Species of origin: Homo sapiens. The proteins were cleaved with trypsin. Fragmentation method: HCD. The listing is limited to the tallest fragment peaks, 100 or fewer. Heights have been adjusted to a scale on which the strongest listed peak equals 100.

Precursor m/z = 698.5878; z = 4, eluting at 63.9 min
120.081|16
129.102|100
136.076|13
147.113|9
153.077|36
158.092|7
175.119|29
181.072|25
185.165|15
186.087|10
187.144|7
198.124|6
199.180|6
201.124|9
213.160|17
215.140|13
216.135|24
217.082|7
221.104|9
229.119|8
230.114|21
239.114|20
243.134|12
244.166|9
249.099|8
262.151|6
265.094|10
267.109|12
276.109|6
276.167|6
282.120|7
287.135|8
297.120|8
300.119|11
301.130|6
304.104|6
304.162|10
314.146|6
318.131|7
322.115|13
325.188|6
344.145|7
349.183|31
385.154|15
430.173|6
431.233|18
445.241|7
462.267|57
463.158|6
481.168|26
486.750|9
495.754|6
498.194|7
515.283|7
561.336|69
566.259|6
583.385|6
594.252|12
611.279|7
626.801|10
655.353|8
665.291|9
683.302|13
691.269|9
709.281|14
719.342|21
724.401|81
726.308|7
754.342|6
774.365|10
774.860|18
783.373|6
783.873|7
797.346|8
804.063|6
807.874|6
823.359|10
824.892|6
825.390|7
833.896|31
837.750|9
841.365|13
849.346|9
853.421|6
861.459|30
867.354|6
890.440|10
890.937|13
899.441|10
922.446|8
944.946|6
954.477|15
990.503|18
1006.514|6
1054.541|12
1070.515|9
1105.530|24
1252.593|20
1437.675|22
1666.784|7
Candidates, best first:
1. [Carbamyl]-HTTDLDASKITQGQFDEHYVLSSR [very strong]
Formula: C119H183N35O43
Error: +0.4 ppm
Matched intensity: 67%
Protein match: Creatine kinase S-type, mitochondrial (CKMT2, P17540)
Protein positions: 141-164
Neutral mass: 2790.322 Da
Labelled peaks: y1 = 175.119, y2 = 262.151, y3 = 349.183, y4 = 462.267, y5 = 561.336, y6 = 724.401, y7 = 861.459, y7^2 = 431.233, y8 = 990.503, y8^2 = 495.754, y9 = 1105.530, y10 = 1252.593, y10^2 = 626.801, y12 = 1437.675, y12^2 = 719.342, y13^2 = 783.373, y14 = 1666.784, y14^2 = 833.896, y15^2 = 890.440, y16^2 = 954.477, b1 = 181.072, b2 = 282.120, b4 = 498.194, b5 = 611.279, b6 = 726.308, b7 = 797.346, y1-17 = 158.092, y4-17 = 445.241, y8-18^2 = 486.750, y13-18^2 = 774.365, y13-17^2 = 774.860, y14-18^2 = 824.892, y14-17^2 = 825.390, a1 = 153.077, int. VL-28 = 185.165, int. QG = 186.087, int. IT-28 = 187.144, int. SK-18 = 198.124, int. LS = 201.124, int. VL = 213.160, int. IT = 215.140, int. SK = 216.135, int. TD = 217.082, int. DL = 229.119, int. TQ = 230.114, int. EH-28 = 239.114, int. EH-18 = 249.099, int. EH = 267.109, int. TQG = 287.135, int. TTD-18 = 300.119, int. HY = 301.130, int. QGQ = 314.146, int. TTD = 318.131, int. DLD = 344.145, int. EHY = 430.173, immonium F = 120.081, immonium Y = 136.076, y13^2 13C = 783.873, y15^2 13C = 890.937